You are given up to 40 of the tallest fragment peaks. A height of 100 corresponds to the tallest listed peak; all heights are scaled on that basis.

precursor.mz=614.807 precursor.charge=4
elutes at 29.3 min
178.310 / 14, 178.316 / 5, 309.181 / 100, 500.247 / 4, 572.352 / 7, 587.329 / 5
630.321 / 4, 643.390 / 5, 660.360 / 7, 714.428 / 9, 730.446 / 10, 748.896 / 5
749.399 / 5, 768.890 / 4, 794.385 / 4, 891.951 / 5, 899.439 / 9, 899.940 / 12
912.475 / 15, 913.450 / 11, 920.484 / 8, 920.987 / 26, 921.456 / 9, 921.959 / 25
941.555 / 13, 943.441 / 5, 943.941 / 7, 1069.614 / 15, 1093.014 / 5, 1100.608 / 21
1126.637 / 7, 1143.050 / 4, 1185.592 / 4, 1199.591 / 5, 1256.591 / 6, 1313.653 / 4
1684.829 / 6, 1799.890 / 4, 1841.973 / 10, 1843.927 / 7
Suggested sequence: RVAVEAPM(ox)REEYADFKPFER (60%)
Neutral mass: 2455.199 Da
Marked peaks: {"z5+": 660.360, "z15++": 943.441, "z18++": 1093.014, "c5+": 572.352, "c6+": 643.390, "c15++": 899.439, "y7-NH3+": 921.456, "c15++ M+1": 899.940, "z15++ M+1": 943.941}

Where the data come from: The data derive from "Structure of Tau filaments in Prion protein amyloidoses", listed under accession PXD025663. The sample material stems from Homo sapiens. Sarkosyl-insoluble Tau from frontal cortex grey matter; urea denaturation, TCEP/chloroacetamide, trypsin/Lys-C digestion, Sep-Pak cleanup; 90 min nanoLC on 25 cm EasySpray C18, Orbitrap Fusion Lumos DDA with CID or EThcD/HCD decision tree. Experimental condition: material: frontal cortex; clinical group: Alzheimer disease; extract: sarkosyl-insoluble Tau fraction. Enzyme used for proteolysis: trypsin. The measurements used Orbitrap Fusion Lumos as the mass spectrometer and EThcD for fragmentation.